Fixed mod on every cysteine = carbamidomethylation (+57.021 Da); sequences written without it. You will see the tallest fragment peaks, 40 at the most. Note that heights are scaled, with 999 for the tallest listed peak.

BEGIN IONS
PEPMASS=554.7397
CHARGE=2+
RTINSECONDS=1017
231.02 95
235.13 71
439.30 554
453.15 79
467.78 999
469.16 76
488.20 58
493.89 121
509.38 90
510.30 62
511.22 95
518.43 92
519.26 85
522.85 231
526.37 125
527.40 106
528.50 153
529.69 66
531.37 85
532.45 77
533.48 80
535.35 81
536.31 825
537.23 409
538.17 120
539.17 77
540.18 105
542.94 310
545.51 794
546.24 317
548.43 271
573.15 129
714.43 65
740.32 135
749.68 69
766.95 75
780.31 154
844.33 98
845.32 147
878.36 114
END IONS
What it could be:
- SSGPPM(ox)PHAPD (confidence 99%)
Elemental formula: C46H69N13O17S
Theoretical neutral mass: 1107.4655 Da
Error: -0.6 ppm
Backbone bonds with an ion: 6 of 10
Precursor neutral mass: 1107.465 Da
Peak labels: 231.02 is y2, 439.30 is y4 or y8^2, 467.78 is y9^2, 488.20 is b10^2, 511.22 is y10^2, 536.31 is y5, 545.51 is prec-18^2, 573.15 is b6, 780.31 is y7, 878.36 is b9

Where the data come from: Sample details: run type: standard; material: synthetic tryptic peptide pool. Spectra from Orbitrap Fusion ETD, fragmentation method CID. Fragment masses are of low resolution, good to about 0.5 m/z. The peptides are synthetic standards.